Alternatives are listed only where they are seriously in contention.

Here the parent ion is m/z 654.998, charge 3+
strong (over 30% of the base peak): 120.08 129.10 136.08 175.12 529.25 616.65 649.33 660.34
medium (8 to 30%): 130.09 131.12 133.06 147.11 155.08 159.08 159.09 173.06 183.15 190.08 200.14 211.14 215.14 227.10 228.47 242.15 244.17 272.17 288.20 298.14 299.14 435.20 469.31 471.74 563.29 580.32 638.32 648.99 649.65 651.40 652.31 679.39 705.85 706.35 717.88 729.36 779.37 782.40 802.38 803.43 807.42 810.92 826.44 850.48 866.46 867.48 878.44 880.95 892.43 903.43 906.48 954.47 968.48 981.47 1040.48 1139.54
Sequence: DAGREGLRSDVFPGPSFR (0.99)
Formula: C85H131N27O27; Share of listed intensity explained: 39%; Cleavages seen: 10 of 17; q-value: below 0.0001
Interpreted peaks:
m/z 120.08: imm. F
m/z 616.65: y17 3+
m/z 529.25: b10 2+
m/z 660.34: y6
m/z 175.12: y1
m/z 649.33: precursor-NH3 3+
m/z 906.48: y8
m/z 1040.48: b10-NH3
m/z 729.36: b14 2+
m/z 807.42: y7
m/z 648.99: precursor-H2O 3+
m/z 159.08: a2
m/z 563.29: y5
m/z 471.74: b9 2+
m/z 717.88: y13 2+
m/z 1139.54: b11-NH3
m/z 782.40: y14 2+

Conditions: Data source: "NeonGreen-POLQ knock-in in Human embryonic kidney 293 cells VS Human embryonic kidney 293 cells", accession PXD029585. The sample was prepared from Homo sapiens. Cleaved with trypsin. Instrument = Orbitrap Exploris 480; fragmentation = HCD.